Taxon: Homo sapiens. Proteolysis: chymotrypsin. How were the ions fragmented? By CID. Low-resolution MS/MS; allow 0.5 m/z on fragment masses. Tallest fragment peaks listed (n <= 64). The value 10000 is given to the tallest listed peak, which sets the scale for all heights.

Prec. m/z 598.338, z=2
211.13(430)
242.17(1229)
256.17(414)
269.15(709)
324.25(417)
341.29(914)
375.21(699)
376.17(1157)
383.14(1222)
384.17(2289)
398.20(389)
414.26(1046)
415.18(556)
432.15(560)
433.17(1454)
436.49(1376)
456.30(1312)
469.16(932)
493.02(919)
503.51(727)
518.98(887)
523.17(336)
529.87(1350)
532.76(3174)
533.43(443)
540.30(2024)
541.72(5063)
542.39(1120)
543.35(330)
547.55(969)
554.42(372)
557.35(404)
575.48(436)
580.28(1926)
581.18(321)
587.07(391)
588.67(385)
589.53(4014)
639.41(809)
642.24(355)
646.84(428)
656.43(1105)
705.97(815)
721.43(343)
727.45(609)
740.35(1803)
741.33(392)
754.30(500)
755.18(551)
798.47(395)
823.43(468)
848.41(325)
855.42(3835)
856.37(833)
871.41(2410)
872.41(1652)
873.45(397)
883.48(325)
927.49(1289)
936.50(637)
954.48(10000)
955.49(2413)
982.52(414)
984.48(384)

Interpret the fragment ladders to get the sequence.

The precursor ion at m/z 598.338 carries charge 2+, so its neutral mass is 1194.661 Da.

y series, C-terminal end first, starting from the mass of water plus a proton (19.018):
y2 269.15: +250.13 = possibly H + L/I, or S + Y
y3 398.20: +129.05 = E
y4 469.16: +70.96 = A
y5 540.30: +71.14 = A
y7 740.35: +200.05 = possibly A + E, or L/I + S, or T + V
y8 855.42: +115.07 = D
y9 954.48: +99.06 = V
Last y ion to whole peptide (MH+): 241.19 = possibly K/Q + L/I

The b ladder begins at 1.007 (a proton) and is read from the N-terminus:
b2 242.17: +241.16 = possibly K/Q + L/I
b3 341.29: +99.12 = V
b4 456.30: +115.01 = D
b5 557.35: +101.05 = T
b6 656.43: +99.08 = V
b7 727.45: +71.02 = A
b8 798.47: +71.02 = A
b9 927.49: +129.02 = E
MH+ less water exceeds the last b ion by 250.17, corresponding to possibly H + L/I, or S + Y

These singly charged ions give only part of the sequence: {241.16}VDTVAAE{250.13}.

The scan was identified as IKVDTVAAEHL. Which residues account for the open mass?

241.16: IK, 241.179 by calculation
250.13: HL, 250.143 by calculation
Calculated mass 1194.661 Da; observed 1194.661 Da.

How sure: firm, 99%
Peak identities:
242.17  b2
269.15  y2
324.25  b3-NH3
341.29  b3
398.20  y3
456.30  b4
469.16  y4
532.76  b10 2+ or y10-H2O 2+
540.30  y5
541.72  y10 2+
557.35  b5
589.53  p-H2O 2+
639.41  y6 or b6-NH3
656.43  b6
727.45  b7
740.35  y7
741.33  y7 isotope
798.47  b8
855.42  y8
856.37  y8 isotope
927.49  b9
936.50  y9-H2O
954.48  y9
955.49  y9 isotope